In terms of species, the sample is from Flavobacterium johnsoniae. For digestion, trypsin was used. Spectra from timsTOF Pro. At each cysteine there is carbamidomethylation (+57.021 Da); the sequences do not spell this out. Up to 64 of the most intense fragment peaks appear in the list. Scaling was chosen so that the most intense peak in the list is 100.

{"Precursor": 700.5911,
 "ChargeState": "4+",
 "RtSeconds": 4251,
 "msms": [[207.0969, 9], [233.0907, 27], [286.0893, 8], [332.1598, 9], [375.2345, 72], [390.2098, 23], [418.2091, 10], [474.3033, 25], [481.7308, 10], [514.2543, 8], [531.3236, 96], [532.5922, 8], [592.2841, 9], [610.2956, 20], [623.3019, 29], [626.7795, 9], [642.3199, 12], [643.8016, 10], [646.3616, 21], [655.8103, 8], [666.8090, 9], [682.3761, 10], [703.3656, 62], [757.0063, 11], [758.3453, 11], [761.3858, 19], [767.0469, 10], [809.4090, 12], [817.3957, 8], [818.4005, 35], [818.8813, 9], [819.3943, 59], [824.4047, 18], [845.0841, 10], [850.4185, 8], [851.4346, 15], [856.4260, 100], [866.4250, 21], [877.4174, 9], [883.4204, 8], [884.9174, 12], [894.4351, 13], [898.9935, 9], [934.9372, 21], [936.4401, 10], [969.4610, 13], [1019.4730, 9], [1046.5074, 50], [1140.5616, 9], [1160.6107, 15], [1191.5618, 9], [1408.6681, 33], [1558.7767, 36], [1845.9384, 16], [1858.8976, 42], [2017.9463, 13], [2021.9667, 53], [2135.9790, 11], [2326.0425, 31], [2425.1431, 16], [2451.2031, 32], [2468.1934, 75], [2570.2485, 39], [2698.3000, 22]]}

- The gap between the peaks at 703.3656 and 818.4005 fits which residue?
  The match is aspartate (D): gap 115.0349, residue mass 115.0269.

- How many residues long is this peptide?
  26 residues long.

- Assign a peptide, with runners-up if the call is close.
  TMVGNFKYGAGDVHYLDLDGDGVISR
How sure: secure

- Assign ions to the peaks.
  332.16 b3 | 375.23 y3 | 418.21 internal VGNF | 474.30 y4 | 531.32 y5 | 646.36 y6 | 703.37 y7 | 757.01 b21+++ | 818.40 y8 | 856.43 y24+++ | 877.42 b16++ | 934.94 b17++ | 1046.51 y10 | 1140.56 y21-NH3++ | 1558.78 y14 | 1858.90 y18 | 2021.97 y19 | 2135.98 b20-H2O | 2326.04 b22 | 2425.14 b23 | 2451.20 y23-NH3 | 2468.19 y23 | 2698.30 y25

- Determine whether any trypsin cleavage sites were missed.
  1 skipped, after K7.

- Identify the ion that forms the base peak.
  What appears at m/z 856.4260 is y24+++, namely the last 24 residues (VGNFKYGAGDVHYLDLDGDGVISR), charge 3+.